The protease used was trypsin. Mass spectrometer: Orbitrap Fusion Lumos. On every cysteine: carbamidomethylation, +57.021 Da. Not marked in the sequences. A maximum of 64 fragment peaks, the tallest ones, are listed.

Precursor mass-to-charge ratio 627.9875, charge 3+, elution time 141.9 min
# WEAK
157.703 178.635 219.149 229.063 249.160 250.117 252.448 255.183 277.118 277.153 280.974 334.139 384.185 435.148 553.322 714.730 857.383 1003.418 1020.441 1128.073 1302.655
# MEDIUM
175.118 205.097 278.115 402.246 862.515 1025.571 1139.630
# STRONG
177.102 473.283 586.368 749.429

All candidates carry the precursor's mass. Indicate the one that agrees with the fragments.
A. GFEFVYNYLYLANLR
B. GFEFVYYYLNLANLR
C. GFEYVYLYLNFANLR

The peptide is GFEFVYNYLYLANLR (A). b and y ions matched in the spectrum: 12 for A, 7 for B and 5 for C.

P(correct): 99%
What each peak is:
749.429 y(6)
473.283 y(4)
586.368 y(5)
177.102 a(2)
862.515 y(7)
205.097 b(2)
175.118 y(1)
1139.630 y(9)
402.246 y(3)
1025.571 y(8)
278.115 internal-YN
249.160 internal-YL-CO
1003.418 b(8)-NH3
277.153 internal-YL
1020.441 b(8)
277.118 internal-FE
857.383 b(7)
334.139 b(3)
250.117 internal-YN-CO